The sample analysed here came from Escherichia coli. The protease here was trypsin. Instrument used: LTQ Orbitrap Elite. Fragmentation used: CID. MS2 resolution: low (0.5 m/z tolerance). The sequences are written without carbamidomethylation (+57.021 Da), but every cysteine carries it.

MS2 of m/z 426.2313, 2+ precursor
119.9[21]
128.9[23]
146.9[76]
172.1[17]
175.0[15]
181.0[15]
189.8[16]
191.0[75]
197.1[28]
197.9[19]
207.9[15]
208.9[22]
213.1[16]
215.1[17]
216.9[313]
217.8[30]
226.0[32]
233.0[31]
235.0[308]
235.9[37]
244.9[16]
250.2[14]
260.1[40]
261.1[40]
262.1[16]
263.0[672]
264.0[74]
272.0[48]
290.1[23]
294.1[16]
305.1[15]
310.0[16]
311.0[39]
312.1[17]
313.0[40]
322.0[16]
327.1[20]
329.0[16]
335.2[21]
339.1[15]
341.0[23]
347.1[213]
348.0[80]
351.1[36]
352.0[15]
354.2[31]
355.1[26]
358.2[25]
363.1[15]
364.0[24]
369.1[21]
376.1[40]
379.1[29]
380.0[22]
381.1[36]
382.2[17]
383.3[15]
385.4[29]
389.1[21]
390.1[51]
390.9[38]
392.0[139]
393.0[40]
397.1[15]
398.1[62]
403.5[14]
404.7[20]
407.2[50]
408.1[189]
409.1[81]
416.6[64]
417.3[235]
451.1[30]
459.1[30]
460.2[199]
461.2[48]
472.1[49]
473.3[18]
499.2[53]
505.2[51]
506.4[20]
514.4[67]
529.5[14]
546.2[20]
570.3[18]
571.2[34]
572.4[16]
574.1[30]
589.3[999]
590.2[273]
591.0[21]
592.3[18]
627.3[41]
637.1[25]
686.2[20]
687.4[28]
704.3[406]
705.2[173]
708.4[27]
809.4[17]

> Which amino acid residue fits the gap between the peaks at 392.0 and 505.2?
Difference 113.2, in line with leucine or isoleucine (L/I) (residue mass 113.1).

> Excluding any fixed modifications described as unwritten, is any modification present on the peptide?
No, there is none to report.

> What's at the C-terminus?
Lysine, symbol K.

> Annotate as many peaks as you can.
| m/z | ion |
|---|---|
| 146.9 | y1 +K |
| 260.1 | y2 +L |
| 347.1 | y3 +S |
| 460.2 | y4 +L |
| 589.3 | y5 +E |
| 704.3 | y6 +D |
| 263.0 | b2 +FD |
| 392.0 | b3 +E |
| 505.2 | b4 +L |
| 571.2 | y5-H2O |
| 686.2 | y6-H2O |
| 574.1 | b5-H2O |
| 235.0 | a2 |
| 364.0 | a3 |
| 417.3 | precursor-H2O++ |
| 393.0 | b3 M+1 |
| 461.2 | y4 M+1 |
| 506.4 | b4 M+1 |
| 572.4 | y5-H2O M+1 |
| 590.2 | y5 M+1 |

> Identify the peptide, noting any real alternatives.
FDELSLK
Match probability: 99%
Not ruled out: none

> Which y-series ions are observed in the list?
y1, y2, y3, y4, y5 and y6.

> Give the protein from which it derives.
Tail-specific protease (prc, P23865), residues 172 to 178.

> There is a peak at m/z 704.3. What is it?
The m/z 704.3 peak is y6, meaning the last 6 residues (DELSLK), charge 1+.

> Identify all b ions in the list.
b2, b3 and b4.